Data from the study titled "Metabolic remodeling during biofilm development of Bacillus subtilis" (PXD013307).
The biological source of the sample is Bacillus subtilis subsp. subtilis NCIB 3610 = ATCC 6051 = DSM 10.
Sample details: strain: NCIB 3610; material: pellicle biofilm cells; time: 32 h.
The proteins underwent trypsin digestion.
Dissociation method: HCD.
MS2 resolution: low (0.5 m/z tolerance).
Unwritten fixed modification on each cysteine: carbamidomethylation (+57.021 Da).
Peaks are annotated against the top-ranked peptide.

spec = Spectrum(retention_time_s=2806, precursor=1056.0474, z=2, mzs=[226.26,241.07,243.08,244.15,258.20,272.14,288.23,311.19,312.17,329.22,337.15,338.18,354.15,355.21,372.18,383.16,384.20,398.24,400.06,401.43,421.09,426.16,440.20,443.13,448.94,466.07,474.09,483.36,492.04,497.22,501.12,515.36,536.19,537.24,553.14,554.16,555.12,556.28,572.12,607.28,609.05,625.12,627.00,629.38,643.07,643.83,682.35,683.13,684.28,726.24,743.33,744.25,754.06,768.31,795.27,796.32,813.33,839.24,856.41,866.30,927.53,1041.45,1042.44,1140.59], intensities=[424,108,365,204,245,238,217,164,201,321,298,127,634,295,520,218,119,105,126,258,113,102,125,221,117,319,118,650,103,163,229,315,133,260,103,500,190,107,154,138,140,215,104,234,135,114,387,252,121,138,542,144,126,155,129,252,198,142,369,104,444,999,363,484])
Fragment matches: {"288.23": "y2", "401.43": "y3", "515.36": "y4", "629.38": "y5", "743.33": "y6", "856.41": "y7", "927.53": "y8", "1041.45": "y9", "1140.59": "y10", "372.18": "b3", "501.12": "b4", "572.12": "b5", "643.07": "b6", "813.33": "b8", "497.22": "y4-H2O", "354.15": "b3-H2O", "554.16": "b5-H2O", "625.12": "b6-H2O", "682.35": "b7-H2O", "795.27": "b8-H2O", "796.32": "b8-NH3", "866.30": "b9-H2O", "744.25": "y6 13C", "1042.44": "y9 13C"}
Candidate: ENQEAAGLASVNALNNNLIR, probability 0.99
Modified residues: none; Formula: C87H147N29O32; Mass error: +1.7 ppm; Backbone bonds with an ion: 14 of 19; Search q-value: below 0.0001